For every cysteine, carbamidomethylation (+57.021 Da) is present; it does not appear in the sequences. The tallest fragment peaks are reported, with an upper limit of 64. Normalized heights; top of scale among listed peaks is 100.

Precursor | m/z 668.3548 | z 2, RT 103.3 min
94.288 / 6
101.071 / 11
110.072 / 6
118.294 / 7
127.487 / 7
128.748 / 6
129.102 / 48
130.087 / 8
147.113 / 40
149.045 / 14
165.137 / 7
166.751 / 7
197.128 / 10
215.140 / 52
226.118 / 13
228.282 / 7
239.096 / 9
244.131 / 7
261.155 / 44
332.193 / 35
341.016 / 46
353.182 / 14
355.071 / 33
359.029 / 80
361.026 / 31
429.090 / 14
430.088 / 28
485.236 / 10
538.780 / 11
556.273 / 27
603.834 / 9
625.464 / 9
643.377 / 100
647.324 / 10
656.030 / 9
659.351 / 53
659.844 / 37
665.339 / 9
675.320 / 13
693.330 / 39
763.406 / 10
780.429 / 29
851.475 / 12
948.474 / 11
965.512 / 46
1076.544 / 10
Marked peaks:
147.113	y1 +K
261.155	y2 +N
332.193	y3 +A
643.377	y6 +PTL
780.429	y7 +H
851.475	y8 +A
965.512	y9 +N
603.834	y11^2+ +LQ
485.236	b4
556.273	b5 +A
693.330	b6 +H
129.102	y1-H2O
130.087	y1-NH3
244.131	y2-NH3
763.406	y7-NH3
1076.544	y10-NH3
538.780	y10-NH3^2+
353.182	b3-H2O
675.320	b6-H2O
215.140	a2
665.339	a6
659.351	p-H2O^2+
659.844	p-NH3^2+
101.071	immonium Q
110.072	immonium H
Peptide call: ELQNAHPTLANK
Confidence: near certain
Elemental formula: C57H94N18O19 | Cleavages seen: 8 of 11 | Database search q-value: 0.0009 | Observed mass: 1334.695 Da | Order taken from the database: L2-Q3, P7-L9

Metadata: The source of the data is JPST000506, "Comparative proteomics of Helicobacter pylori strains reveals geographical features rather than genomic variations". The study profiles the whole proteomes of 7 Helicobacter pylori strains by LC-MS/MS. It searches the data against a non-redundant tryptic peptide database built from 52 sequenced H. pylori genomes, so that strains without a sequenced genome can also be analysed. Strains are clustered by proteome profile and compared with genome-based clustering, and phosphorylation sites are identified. enzyme=trypsin.